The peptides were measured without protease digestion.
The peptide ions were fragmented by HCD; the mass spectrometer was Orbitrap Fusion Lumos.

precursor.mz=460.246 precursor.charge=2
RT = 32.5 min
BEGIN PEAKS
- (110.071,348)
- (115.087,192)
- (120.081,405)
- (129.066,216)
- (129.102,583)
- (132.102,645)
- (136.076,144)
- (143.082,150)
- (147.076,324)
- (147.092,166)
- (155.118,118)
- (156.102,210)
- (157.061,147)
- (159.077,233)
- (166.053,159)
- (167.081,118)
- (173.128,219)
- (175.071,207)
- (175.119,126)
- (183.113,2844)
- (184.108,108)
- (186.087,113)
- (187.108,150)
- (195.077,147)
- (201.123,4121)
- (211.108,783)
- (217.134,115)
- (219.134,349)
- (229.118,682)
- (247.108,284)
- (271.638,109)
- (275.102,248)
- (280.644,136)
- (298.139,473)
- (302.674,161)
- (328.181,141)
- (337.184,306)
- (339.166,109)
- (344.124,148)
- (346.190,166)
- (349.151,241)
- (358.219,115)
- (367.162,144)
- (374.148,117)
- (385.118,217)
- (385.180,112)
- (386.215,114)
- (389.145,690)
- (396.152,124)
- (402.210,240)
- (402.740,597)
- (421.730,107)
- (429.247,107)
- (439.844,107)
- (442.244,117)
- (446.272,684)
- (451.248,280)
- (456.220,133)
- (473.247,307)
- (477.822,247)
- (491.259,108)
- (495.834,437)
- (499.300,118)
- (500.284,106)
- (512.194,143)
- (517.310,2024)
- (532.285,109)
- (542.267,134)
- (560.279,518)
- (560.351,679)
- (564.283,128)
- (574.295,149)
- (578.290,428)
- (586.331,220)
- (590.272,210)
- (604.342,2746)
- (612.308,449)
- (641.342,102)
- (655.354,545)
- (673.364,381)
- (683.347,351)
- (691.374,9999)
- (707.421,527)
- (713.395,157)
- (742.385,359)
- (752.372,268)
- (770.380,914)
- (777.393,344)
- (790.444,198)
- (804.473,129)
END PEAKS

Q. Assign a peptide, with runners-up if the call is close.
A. EVSSARASI
ID confidence: high, 99%
Runners-up: n/a

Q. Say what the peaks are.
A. 132.102 is y1; 147.076 is internal-SS-CO; 157.061 is internal-SS-H2O; 159.077 is internal-SA; 175.071 is internal-SS; 187.108 is internal-VS; 201.123 is a2; 211.108 is b2-H2O; 219.134 is y2; 229.118 is b2; 298.139 is b3-H2O; 302.674 is y6++; 337.184 is y7-H2O++; 346.190 is y7++; 386.215 is internal-SARA; 402.210 is internal-SSAR; 429.247 is y4-NH3; 446.272 is y4; 499.300 is y5-H2O; 500.284 is y5-NH3; 517.310 is y5; 586.331 is y6-H2O; 604.342 is y6; 612.308 is b6-H2O; 673.364 is y7-H2O; 683.347 is b7-H2O; 691.374 is y7; 770.380 is b8-H2O; 790.444 is y8

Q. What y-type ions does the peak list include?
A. y1, y2, y4, y5, y6, y7 and y8.

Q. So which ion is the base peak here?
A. For m/z 691.374, the assignment is y7: the last 7 residues (SSARASI), charge 1+.

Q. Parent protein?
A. Unconventional myosin-X (MYO10, Q9HD67), residues 1916 to 1924.